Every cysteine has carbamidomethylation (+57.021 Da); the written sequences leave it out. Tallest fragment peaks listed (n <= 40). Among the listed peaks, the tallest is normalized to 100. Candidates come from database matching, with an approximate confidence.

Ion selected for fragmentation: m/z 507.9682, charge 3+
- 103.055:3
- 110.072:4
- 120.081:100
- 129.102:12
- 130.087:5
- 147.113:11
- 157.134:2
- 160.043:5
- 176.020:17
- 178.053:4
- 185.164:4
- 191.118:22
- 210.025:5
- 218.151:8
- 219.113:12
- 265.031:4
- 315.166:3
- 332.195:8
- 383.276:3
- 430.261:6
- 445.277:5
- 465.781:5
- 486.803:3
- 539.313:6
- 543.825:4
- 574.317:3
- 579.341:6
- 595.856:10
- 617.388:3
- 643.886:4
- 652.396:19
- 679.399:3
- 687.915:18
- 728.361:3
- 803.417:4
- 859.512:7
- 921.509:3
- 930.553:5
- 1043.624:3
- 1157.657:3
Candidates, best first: {"FALLRPHLEINAK": "99%"}
Modified residues: none | Chemical formula: C71H116N20O17 | Monoisotopic mass: 1520.8827 Da | Precursor mass error: +0.0 ppm | Intensity explained: 72% | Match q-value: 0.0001 | Residues whose order the peaks leave open: P6-L8
Interpreted peaks: 147.113 (y1 +K); 218.151 (y2 +A); 574.317 (y5 +EIN); 921.509 (y8 +PHL); 652.396 (y11++ +LLR); 687.915 (y12++ +A); 219.113 (b2 +FA); 332.195 (b3 +L); 445.277 (b4 +L); 539.313 (b9++); 595.856 (b10++ +I); 129.102 (y1-H2O); 130.087 (y1-NH3); 315.166 (y3-NH3); 643.886 (y11-NH3++); 191.118 (a2); 383.276 (LLR internal); 110.072 (H immonium); 120.081 (F immonium)

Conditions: Protein digestion was performed with trypsin. Instrument: Q Exactive (fragmentation by HCD).